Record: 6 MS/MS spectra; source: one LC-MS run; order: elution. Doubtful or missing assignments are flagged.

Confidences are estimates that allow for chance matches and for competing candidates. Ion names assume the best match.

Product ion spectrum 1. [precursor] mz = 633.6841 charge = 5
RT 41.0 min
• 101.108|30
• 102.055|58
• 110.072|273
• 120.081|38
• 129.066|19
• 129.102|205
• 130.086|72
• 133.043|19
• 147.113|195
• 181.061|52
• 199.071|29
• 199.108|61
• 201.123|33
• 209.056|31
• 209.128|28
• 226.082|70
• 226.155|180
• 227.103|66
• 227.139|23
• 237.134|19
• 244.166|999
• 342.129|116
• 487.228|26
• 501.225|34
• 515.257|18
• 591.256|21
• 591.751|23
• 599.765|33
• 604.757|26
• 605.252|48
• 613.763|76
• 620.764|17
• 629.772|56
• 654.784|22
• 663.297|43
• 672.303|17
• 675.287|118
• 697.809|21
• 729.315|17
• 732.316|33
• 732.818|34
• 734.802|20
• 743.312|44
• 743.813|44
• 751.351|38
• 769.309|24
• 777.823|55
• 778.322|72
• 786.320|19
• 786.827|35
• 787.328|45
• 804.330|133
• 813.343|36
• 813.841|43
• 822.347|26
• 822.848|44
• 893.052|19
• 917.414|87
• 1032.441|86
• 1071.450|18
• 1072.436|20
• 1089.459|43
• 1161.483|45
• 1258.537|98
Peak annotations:
ion	m/z
y1+ +K	147.113
y2+ +P	244.166
y13++	751.351
b12++	672.303
y1-H2O+	129.102
y1-NH3+	130.086
y2-H2O+	226.155
y2-NH3+	227.139
b2-H2O+	226.082
b10-H2O+	1089.459
b11-H2O++	613.763
b12-H2O++	663.297
b13-H2O++	743.312
b13-NH3++	743.813
b14-H2O++	786.827
b14-NH3++	787.328
b15-H2O++	822.347
b15-NH3++	822.848
a1+	102.055
internal-PE-CO	199.108
internal-PE	227.103
internal-HV	237.134
internal-PED	342.129
internal-TFTH	487.228
K immonium	101.108
H immonium	110.072
F immonium	120.081
C(cam) immonium	133.043
Likeliest peptide: ENGGDRETFTHVC[+57.0215]SAPEDIEC[+57.0215]RAATDPK picked at isotope +2
P(correct): 0.60
Other candidates: other (confidence 0.40)
Precursor neutral mass: 3163.384 Da (M+2 peak)

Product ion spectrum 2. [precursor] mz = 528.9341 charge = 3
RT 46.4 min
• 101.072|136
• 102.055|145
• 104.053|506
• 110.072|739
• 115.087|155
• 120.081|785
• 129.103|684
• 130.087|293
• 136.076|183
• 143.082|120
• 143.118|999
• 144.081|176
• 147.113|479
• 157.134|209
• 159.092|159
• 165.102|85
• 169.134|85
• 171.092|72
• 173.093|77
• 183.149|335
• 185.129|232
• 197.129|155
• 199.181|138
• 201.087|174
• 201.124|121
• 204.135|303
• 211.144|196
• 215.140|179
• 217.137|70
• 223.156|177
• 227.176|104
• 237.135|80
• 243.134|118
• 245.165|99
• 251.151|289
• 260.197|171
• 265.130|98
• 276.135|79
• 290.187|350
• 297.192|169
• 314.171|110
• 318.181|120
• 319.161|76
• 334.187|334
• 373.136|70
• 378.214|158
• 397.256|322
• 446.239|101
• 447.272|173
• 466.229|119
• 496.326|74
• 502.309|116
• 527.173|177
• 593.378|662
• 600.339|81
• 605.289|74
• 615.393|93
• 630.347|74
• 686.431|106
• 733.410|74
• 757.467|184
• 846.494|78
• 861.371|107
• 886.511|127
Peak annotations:
ion	m/z
y1+ +K	147.113
y2+ +L	260.197
y3+ +H	397.256
y4+ +V	496.326
y5+ +P	593.378
y5++	297.192
b2+ +[+57.0215]-LF	318.181
b3+ +Q	446.239
b7+	861.371
y1-H2O+	129.103
y1-NH3+	130.087
a1+	143.118
a2+	290.187
internal-PV-CO	169.134
internal-PV	197.129
internal-HL-CO	223.156
internal-VH	237.135
internal-HL	251.151
internal-FQ	276.135
internal-PVH	334.187
internal-QED	373.136
internal-PVHL	447.272
Q immonium	101.072
E immonium	102.055
M immonium	104.053
H immonium	110.072
F immonium	120.081
Likeliest peptide: [+57.0215]-LFQEDNGMPVHLK
P(correct): 0.75
Other candidates: other (confidence 0.25)
Precursor neutral mass: 1583.780 Da

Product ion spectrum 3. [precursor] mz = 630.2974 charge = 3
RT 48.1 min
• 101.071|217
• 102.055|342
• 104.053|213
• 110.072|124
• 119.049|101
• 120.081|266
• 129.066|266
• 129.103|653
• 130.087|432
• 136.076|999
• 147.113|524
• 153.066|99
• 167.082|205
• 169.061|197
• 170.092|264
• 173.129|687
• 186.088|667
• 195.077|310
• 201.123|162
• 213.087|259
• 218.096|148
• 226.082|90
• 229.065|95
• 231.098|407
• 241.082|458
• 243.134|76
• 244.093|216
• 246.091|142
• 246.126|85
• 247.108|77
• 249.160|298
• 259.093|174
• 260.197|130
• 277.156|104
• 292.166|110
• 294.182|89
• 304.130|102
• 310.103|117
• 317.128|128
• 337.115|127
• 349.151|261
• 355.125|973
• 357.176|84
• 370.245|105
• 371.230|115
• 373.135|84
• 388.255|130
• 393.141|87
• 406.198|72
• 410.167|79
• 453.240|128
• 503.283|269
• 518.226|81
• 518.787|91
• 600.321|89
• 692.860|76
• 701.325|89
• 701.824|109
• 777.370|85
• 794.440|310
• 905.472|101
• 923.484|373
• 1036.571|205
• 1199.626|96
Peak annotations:
ion	m/z
y1+ +K	147.113
y2+ +I	260.197
y3+ +Q	388.255
y4+ +D	503.283
y6+ +YK	794.440
y7+ +E	923.484
y8+ +I	1036.571
y8++	518.787
y9+ +Y	1199.626
y9++	600.321
y11++ +GQ	692.860
b2+ +EE	259.093
b3+ +N	373.135
y1-H2O+	129.103
y1-NH3+	130.087
y3-H2O+	370.245
y3-NH3+	371.230
y7-H2O+	905.472
y7-H2O++	453.240
b2-H2O+	241.082
b3-H2O+	355.125
a1+	102.055
a2+	231.098
internal-GQ	186.088
internal-NM-CO	218.096
internal-EN-H2O	226.082
internal-IE	243.134
internal-EN	244.093
internal-NM	246.091
internal-YI-CO	249.160
internal-YI	277.156
internal-YK	292.166
internal-MGQ	317.128
internal-GQY	349.151
internal-DQI	357.176
internal-YIE	406.198
Q immonium	101.071
M immonium	104.053
Y immonium	136.076
Likeliest peptide: EENMGQYIEYKDQIK picked at isotope +1
P(correct): 0.99
PTMs: none
Elemental formula: C82H126N20O29S
Calculated mass: 1886.8720 Da
Share of listed intensity explained: 71%
Precursor neutral mass: 1887.870 Da (M+1 peak)

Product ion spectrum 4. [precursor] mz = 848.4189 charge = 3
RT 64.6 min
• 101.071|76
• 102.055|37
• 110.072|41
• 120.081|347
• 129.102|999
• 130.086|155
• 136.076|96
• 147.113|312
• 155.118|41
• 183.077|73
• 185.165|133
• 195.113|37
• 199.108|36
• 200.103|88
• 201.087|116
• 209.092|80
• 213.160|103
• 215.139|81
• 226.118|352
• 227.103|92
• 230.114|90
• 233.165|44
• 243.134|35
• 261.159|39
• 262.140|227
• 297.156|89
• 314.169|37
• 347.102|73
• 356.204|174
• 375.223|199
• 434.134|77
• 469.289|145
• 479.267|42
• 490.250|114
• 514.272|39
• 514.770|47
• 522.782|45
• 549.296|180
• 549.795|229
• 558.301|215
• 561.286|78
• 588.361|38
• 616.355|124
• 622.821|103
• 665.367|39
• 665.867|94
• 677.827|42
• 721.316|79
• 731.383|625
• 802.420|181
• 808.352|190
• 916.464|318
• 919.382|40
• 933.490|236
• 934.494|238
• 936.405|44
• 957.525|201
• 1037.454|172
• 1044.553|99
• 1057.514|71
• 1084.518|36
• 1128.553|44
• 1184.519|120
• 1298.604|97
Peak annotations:
ion	m/z
y1+ +K	147.113
y2+ +D	262.140
y3+ +L	375.223
y4+ +D	490.250
y5+ +A	561.286
y6+ +C[+57.0215]	721.316
y7+ +S	808.352
y8+ +Q	936.405
y9+ +T	1037.454
y10+ +F	1184.519
b2+ +AQ	200.103
b3+ +R	356.204
b4+ +L	469.289
b5+ +F	616.355
b6+ +D	731.383
b7+ +A	802.420
b8+ +N	916.464
b9+ +K	1044.553
b9++	522.782
b10++ +A	558.301
b11++ +E	622.821
y1-H2O+	129.102
y1-NH3+	130.086
y8-NH3+	919.382
y19-H2O++	1084.518
b2-NH3+	183.077
b9-NH3++	514.272
b10-H2O++	549.296
a5+	588.361
internal-AE	201.087
internal-EL-CO	215.139
internal-TQ	230.114
internal-LF-CO	233.165
internal-EL	243.134
internal-LF	261.159
internal-AEL	314.169
internal-C[+57.0215]AD	347.102
internal-SC[+57.0215]AD	434.134
Q immonium	101.071
E immonium	102.055
F immonium	120.081
b9-NH3++ isotope	514.770
b10-H2O++ isotope	549.795
Likeliest peptide: AQRLFDANKAELFTQSC[+57.0215]ADLDK picked at isotope +2
P(correct): 0.99
PTMs: carbamidomethylation on C17
Elemental formula: C109H173N31O37S
Calculated mass: 2540.2329 Da
Share of listed intensity explained: 75%
Precursor neutral mass: 2542.235 Da (M+2 peak)

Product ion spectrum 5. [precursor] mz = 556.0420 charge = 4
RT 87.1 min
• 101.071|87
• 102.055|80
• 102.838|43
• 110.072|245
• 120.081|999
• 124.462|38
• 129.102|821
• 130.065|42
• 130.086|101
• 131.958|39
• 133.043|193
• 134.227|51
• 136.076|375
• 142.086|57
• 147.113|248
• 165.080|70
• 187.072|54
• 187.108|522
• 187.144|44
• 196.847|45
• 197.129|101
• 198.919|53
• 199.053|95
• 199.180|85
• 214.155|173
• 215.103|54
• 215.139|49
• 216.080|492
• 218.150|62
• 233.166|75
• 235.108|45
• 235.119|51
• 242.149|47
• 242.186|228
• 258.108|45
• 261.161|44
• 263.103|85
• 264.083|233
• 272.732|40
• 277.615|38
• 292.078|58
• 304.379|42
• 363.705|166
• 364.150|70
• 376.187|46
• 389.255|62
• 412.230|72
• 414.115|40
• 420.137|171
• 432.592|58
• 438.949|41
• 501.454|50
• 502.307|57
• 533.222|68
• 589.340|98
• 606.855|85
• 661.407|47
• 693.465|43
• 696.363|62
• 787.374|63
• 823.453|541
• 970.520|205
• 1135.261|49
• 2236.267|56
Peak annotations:
ion	m/z
y1+ +K	147.113
y4+ +ARQ	502.307
y5+ +S	589.340
y6++ +H	363.705
y7+ +P	823.453
y7++	412.230
y8+ +F	970.520
b2+ +C[+57.0215]M	292.078
b3+ +Q	420.137
b4+ +L	533.222
y1-H2O+	129.102
y1-NH3+	130.086
a1+	133.043
a2+	264.083
internal-LT-CO	187.144
internal-LT-H2O	197.129
internal-QL-CO	214.155
internal-LT	215.139
internal-FI-CO	233.166
internal-DF-CO	235.108
internal-PH	235.119
internal-QL	242.149
internal-LK	242.186
internal-FI	261.161
internal-DF	263.103
internal-TDF	364.150
internal-DFI	376.187
internal-LKF	389.255
Q immonium	101.071
H immonium	110.072
F immonium	120.081
Likeliest peptide: C[+57.0215]MQLTDFILKFPHSARQK picked at isotope +1
P(correct): 0.99
PTMs: carbamidomethylation on C1
Elemental formula: C99H158N28O26S2
Calculated mass: 2219.1343 Da
Share of listed intensity explained: 65%
Precursor neutral mass: 2220.139 Da (M+1 peak)

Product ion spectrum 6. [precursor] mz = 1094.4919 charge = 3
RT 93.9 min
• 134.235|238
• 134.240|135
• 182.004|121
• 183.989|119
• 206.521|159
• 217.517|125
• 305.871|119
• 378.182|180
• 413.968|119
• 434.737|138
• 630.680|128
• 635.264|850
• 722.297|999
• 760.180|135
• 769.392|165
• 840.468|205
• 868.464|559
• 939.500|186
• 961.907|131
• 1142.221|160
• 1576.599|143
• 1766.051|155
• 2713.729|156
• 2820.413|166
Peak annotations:
ion	m/z
y3+ +C[+57.0215]AK	378.182
y5+ +PC[+57.0215]	635.264
y6+ +S	722.297
b7+	769.392
b8+ +V	868.464
b8++	434.737
b9+ +A	939.500
a8+	840.468
Likeliest peptide: NRNSSPLVASSLENMDMNPEC[+57.0215]LVSPC[+57.0215]C[+57.0215]AK picked at isotope +1
P(correct): 0.60
Other candidates: other (confidence 0.40)
Precursor neutral mass: 3280.454 Da (M+1 peak)

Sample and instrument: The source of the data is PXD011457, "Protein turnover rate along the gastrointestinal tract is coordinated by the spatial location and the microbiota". The sample is from Mus musculus. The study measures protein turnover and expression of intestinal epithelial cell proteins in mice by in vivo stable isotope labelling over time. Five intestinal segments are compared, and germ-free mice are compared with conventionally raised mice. Recorded for this sample: fraction: SAX fraction pH 3. Protease for the digest: trypsin. Frag. method: HCD.